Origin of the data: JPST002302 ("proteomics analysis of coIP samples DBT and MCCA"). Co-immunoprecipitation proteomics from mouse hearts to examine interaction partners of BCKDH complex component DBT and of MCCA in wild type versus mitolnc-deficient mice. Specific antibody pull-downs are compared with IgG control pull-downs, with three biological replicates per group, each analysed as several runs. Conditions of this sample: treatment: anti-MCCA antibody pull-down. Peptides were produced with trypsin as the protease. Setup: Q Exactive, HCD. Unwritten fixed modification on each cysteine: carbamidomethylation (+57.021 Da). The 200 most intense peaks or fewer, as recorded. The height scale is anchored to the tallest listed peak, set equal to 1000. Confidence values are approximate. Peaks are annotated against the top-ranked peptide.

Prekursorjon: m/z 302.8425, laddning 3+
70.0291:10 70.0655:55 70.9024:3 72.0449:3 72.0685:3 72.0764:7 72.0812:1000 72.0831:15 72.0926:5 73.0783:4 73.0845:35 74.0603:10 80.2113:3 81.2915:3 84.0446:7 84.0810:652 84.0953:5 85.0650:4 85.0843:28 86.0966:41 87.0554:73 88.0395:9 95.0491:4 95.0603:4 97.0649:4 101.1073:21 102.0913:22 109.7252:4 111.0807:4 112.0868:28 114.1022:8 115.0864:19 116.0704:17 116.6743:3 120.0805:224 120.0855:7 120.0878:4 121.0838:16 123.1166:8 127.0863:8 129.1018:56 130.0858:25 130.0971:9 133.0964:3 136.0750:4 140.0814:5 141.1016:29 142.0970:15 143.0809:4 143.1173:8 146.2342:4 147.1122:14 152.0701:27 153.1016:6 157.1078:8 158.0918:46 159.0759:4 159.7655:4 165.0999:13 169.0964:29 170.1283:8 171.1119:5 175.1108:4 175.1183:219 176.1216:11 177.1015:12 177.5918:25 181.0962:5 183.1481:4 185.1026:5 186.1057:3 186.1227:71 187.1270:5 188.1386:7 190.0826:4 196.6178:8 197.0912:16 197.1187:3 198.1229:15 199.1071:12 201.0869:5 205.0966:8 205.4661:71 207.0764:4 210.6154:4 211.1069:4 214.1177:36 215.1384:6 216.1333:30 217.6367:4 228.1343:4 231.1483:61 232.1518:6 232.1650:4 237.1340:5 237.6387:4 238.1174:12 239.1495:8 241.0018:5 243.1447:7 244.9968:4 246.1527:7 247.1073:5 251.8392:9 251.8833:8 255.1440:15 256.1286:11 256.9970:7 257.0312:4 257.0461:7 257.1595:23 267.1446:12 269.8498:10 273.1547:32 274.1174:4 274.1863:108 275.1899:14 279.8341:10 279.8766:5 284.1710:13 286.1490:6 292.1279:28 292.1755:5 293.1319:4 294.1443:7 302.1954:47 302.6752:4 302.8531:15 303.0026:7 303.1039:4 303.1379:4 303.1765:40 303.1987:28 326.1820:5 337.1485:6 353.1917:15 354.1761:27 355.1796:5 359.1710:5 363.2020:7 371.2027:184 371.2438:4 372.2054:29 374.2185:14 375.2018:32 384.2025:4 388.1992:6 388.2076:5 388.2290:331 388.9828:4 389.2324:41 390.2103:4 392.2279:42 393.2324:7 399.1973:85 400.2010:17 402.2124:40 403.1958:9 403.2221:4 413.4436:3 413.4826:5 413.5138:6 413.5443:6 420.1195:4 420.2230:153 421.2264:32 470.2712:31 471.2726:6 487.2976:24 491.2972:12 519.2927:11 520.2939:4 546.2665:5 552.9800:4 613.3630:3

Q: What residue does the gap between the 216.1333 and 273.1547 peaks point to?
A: A difference of 57.0214 is observed; it matches glycine (G), residue mass 57.0215.

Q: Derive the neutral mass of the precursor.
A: In daltons, 905.506, from (m/z − 1.00728) × 3.

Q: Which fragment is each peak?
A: 72.08 [immonium V] | 84.08 [immonium K-NH3] | 388.23 [y3] | 120.08 [immonium F] | 175.12 [y1] | 371.20 [y3-NH3] | 420.22 [b4] | 274.19 [y2] | 87.06 [immonium N] | 186.12 [internal-VN-CO] | 158.09 [y1-NH3] | 392.23 [a4] | 389.23 [y3 isotope] | 402.21 [b4-H2O] | 214.12 [internal-VN] | 421.23 [b4 isotope] | 273.15 [b3] | 470.27 [y4-NH3] | 216.13 [b2] | 372.21 [y3-NH3 isotope] | 292.13 [internal-SGF] | 85.08 [immonium K-NH3 isotope] | 112.09 [immonium R-NH3] | 487.30 [y4] | 257.16 [y2-NH3] | 101.11 [a1] | 121.08 [immonium F isotope] | 255.14 [b3-H2O] | 198.12 [b2-H2O] | 275.19 [y2 isotope] | 491.30 [a5] | 177.10 [internal-GF-CO] | 199.11 [b2-NH3] | 519.29 [b5] | 256.13 [b3-NH3] | 176.12 [y1 isotope] | 403.20 [b4-NH3] | 157.11 [y1-H2O] | 205.10 [internal-GF] | 393.23 [a4 isotope] | 188.14 [a2] | 471.27 [y4-NH3 isotope] | 187.13 [internal-VN-CO isotope] | 293.13 [internal-SGF isotope] | 520.29 [b5 isotope] | 274.12 [internal-SGF-H2O] | 210.62 [b4++]

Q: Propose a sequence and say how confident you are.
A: KSGFVNVR
Confidence: 99%